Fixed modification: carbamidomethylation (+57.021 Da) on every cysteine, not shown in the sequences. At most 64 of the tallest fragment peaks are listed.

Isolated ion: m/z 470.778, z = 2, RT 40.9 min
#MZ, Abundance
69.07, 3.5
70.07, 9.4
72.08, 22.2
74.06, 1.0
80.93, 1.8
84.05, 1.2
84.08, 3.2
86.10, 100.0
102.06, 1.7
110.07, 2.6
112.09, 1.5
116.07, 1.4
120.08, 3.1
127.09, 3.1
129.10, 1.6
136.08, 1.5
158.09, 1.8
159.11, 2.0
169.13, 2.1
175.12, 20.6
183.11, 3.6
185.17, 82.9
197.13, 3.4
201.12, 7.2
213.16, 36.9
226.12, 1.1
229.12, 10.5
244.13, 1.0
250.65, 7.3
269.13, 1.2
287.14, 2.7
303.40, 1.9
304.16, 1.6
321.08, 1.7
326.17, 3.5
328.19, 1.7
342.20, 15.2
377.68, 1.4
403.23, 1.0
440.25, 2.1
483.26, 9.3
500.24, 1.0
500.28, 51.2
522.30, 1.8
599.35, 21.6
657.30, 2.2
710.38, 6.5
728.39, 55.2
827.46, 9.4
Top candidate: IVEVPVER [0.99]
Chemical formula: C42H73N11O13 | Theoretical neutral mass: 939.5389 Da | Matched intensity: 92% | Backbone bonds with an ion: 7 of 7 | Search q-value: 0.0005 | Organism: Methanococcus maripaludis | Neutral mass: 939.541 Da | Residues whose order the peaks leave open: none
Assignments: 86.10 is L/I immonium | 185.17 is a2 | 728.39 is y6 | 500.28 is y4 | 213.16 is b2 | 72.08 is V immonium | 599.35 is y5 | 175.12 is y1 | 342.20 is b3 | 229.12 is internal VE | 827.46 is y7 | 70.07 is P immonium | 483.26 is y4-NH3 | 250.65 is y4(2+) | 201.12 is internal VE-CO | 710.38 is y6-H2O | 326.17 is internal EVP | 197.13 is internal VP | 287.14 is y2-NH3 | 169.13 is internal VP-CO | 158.09 is y1-NH3 | 102.06 is E immonium | 328.19 is internal VEV | 304.16 is y2 | 112.09 is R-NH3 immonium | 84.05 is E-H2O immonium | 403.23 is y3

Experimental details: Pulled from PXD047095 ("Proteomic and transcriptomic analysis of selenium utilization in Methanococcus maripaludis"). The sample under study is from Methanococcus maripaludis. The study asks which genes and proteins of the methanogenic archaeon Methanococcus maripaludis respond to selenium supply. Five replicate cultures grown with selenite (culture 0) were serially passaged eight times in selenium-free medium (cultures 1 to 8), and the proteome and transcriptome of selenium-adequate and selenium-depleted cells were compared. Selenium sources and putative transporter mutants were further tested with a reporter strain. Digestion of the proteins employed trypsin. The peptide ions were fragmented by HCD; the mass spectrometer was Q Exactive.